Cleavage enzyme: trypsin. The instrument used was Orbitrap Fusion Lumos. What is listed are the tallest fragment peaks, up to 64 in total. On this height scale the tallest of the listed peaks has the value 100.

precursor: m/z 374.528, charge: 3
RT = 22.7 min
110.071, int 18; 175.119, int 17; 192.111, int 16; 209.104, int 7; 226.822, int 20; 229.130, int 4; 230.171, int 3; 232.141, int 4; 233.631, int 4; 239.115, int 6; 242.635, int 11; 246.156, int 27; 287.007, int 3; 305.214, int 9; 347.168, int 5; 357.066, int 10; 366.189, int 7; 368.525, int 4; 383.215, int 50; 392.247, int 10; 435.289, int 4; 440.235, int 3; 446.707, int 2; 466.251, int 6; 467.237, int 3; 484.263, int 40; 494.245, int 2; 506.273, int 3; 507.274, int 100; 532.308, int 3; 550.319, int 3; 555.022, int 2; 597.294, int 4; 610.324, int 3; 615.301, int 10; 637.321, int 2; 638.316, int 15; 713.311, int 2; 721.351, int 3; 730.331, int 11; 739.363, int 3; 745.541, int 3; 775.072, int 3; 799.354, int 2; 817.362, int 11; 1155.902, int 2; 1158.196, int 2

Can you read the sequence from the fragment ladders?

Given a precursor m/z of 374.528 and a charge of 3+, the neutral mass equals 1120.562 Da.

y series (read from the C-terminus; start 19.018, water plus a proton):
y1 175.119: +156.101 = R
y2 246.156: +71.037 = A
y3 383.215: +137.059 = H
y4 484.263: +101.048 = T
y5 615.301: +131.038 = M
y6 730.331: +115.030 = D
Subtracting the last y ion from MH+: 391.24 = S with the terminal +304.21

The b-ion series, read from the N-terminus, with a start of 1.007 (one proton):
b1 392.247: +391.240 = S with the terminal +304.21
b2 507.274: +115.027 = D
b3 638.316: +131.042 = M
b4 739.363: +101.047 = T
The gap from the last b ion to the whole peptide (MH+, less water) is 364.20, which corresponds to an open gap

Sequence matched: (tmtpro)-SDMTHAR (theoretical mass 1120.562 Da).

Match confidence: 99%
Ion assignments:
ion	m/z
y1	175.12
y2	246.16
y3	383.22
y3 2+	192.11
y4	484.26
y4 2+	242.64
y5	615.30
y6	730.33
b1	392.25
b2	507.27
b3	638.32
b4	739.36
y2-NH3	229.13
y3-NH3	366.19
y4-H2O	466.25
y4-NH3	467.24
y4-H2O 2+	233.63
y5-H2O	597.29
y6-NH3	713.31
b4-H2O	721.35
a3	610.32
p-H2O 3+	368.53
internal-HA	209.10
internal-TH	239.12
imm. H	110.07
tag ion	305.21